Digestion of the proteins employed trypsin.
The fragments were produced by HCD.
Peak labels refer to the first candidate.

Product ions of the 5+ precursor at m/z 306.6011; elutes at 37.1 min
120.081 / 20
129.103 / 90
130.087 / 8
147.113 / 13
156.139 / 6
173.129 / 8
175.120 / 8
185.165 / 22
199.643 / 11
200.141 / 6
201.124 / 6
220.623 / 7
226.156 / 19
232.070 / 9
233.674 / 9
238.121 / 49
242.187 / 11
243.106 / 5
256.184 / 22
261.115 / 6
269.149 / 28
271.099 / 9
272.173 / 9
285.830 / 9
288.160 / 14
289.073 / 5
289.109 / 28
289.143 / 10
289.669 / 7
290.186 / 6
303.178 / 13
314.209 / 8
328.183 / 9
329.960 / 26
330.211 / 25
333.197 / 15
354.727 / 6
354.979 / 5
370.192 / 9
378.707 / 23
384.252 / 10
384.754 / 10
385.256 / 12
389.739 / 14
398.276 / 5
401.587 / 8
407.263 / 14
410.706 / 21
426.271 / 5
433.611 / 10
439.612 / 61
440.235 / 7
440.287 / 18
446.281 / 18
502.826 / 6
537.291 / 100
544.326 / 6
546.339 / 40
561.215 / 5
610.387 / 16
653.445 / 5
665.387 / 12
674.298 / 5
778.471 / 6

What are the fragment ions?
y1 +R	175.120
y2 +Q	303.178
y3 +H	440.235
y3²⁺	220.623
y4 +P	537.291
y4²⁺	269.149
y5 +K	665.387
y5²⁺	333.197
y6 +L	778.471
y6²⁺	389.739
y7²⁺ +L	446.281
y8²⁺ +L	502.826
y9²⁺ +S	546.339
y10²⁺ +K	610.387
y10³⁺	407.263
y11³⁺ +P	439.612
a2	185.165
int. SLL	314.209
int. PKSL	426.271

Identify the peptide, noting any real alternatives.
IVPKSLLLKPHQR
P(correct): 99%

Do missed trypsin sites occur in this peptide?
The count is 1, after K4.